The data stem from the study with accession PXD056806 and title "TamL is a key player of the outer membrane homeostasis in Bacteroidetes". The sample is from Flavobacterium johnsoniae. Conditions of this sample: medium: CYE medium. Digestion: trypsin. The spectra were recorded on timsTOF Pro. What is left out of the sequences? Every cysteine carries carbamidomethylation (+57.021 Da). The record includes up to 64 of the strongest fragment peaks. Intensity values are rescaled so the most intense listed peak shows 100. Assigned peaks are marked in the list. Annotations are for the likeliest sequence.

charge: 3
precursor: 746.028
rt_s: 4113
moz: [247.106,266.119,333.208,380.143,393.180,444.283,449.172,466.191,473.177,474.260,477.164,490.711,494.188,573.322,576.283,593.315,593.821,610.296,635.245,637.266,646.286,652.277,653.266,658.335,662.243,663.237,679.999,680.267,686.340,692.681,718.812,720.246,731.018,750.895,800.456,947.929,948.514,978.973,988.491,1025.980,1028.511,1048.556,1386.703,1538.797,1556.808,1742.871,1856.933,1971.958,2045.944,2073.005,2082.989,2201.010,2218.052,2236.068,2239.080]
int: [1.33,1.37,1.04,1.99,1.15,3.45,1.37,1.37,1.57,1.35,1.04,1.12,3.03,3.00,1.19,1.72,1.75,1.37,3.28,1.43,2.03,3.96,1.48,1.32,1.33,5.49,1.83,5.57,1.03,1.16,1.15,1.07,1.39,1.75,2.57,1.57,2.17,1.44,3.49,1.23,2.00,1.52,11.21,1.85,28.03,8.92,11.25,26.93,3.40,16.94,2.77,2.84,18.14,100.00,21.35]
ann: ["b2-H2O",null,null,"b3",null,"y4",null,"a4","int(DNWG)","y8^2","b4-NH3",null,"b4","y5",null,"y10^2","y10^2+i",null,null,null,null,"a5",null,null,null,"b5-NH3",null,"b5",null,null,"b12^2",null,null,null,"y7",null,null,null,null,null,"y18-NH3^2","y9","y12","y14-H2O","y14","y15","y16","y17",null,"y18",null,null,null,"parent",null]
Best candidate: YTDNWGINSHTFNIETPVK, 99%
Molecular formula: C101H146N26O32 | Theoretical neutral mass: 2235.0596 Da | Cleavages seen: 12 of 18 | From protein: DUF3570 domain-containing protein (SAMN05444388_12510, A0A1M5W928) | Location: 279-297 | Protein's organism: Flavobacterium johnsoniae | Precursor neutral mass: 2235.062 Da | Specificity: one end was not made by the enzyme